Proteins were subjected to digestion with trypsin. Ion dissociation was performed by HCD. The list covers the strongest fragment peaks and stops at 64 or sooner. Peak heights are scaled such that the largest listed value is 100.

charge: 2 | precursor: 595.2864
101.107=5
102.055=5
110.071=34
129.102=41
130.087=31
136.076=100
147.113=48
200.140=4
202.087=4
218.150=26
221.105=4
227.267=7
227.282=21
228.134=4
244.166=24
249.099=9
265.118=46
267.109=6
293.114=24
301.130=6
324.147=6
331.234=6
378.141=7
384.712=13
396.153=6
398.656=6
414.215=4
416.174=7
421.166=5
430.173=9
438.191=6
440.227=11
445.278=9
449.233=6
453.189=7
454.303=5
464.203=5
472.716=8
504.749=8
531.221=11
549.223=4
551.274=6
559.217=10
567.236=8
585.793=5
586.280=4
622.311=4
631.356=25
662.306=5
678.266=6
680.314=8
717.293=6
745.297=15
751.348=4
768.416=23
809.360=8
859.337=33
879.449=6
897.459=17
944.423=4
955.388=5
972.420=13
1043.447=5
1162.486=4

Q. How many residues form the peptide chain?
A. 9 residues.

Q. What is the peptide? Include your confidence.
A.
* YEEHWNLAK - 0.99

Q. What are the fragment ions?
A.
101.107 → imm. K
102.055 → imm. E
110.071 → imm. H
129.102 → y1-H2O
130.087 → y1-NH3
136.076 → imm. Y
147.113 → y1
200.140 → y2-H2O
218.150 → y2
228.134 → NL internal
249.099 → EH-H2O internal
265.118 → a2
267.109 → EH internal
293.114 → b2
301.130 → WN internal
324.147 → HW internal
331.234 → y3
378.141 → EEH-H2O internal
384.712 → y6^2
396.153 → EEH internal
414.215 → WNL internal
421.166 → b6-H2O^2
430.173 → b6^2
438.191 → HWN internal
440.227 → y7-H2O^2
445.278 → y4
449.233 → y7^2
453.189 → EHW internal
504.749 → y8-H2O^2
531.221 → a4
551.274 → HWNL internal
559.217 → b4
567.236 → EHWN internal
586.280 → p-H2O^2
631.356 → y5
745.297 → b5
768.416 → y6
859.337 → b6
879.449 → y7-H2O
897.459 → y7
944.423 → a7
955.388 → b7-NH3
972.420 → b7

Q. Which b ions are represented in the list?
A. b2, b4, b5, b6 and b7.

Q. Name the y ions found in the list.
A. y1, y2, y3, y4, y5, y6 and y7.

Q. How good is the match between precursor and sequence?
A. Calc. m/z 595.2855, error +1.6 ppm.